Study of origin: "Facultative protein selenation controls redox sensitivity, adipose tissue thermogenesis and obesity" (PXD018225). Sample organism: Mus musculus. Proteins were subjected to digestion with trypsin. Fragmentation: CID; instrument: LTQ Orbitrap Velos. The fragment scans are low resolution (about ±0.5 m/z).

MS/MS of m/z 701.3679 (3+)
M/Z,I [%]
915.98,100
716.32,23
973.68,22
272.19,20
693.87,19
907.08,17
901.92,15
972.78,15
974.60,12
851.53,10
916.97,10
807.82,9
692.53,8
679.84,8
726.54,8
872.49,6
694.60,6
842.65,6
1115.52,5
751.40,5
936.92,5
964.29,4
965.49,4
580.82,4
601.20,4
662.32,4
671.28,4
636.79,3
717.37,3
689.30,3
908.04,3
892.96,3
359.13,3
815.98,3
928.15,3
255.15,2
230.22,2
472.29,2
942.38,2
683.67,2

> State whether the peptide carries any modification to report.
Yes. Modification(s): a TMT 6/10/11-plex tag on the N-terminus and a TMT 6/10/11-plex tag on K6.

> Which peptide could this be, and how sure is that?
- (tmt)-ELEDSK(tmt)YQYSEPR, very strong, 99%

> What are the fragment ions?
mz,ion
255.15,y2-NH3
272.19,y2
359.13,b1
472.29,b2
580.82,b6²⁺
601.20,b3
662.32,b7²⁺
693.87,y9²⁺
716.32,b4
717.37,b4 iso1
726.54,b8²⁺
751.40,y10²⁺
807.82,b9²⁺
815.98,y11²⁺
851.53,b10²⁺
872.49,y12²⁺
907.08,b11-H2O²⁺
915.98,b11²⁺
942.38,y7

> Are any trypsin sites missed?
Missed sites: 1, after K6.

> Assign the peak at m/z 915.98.
m/z 915.98 = b11²⁺; the first 11 residues (ELEDSKYQYSE), charge 2+.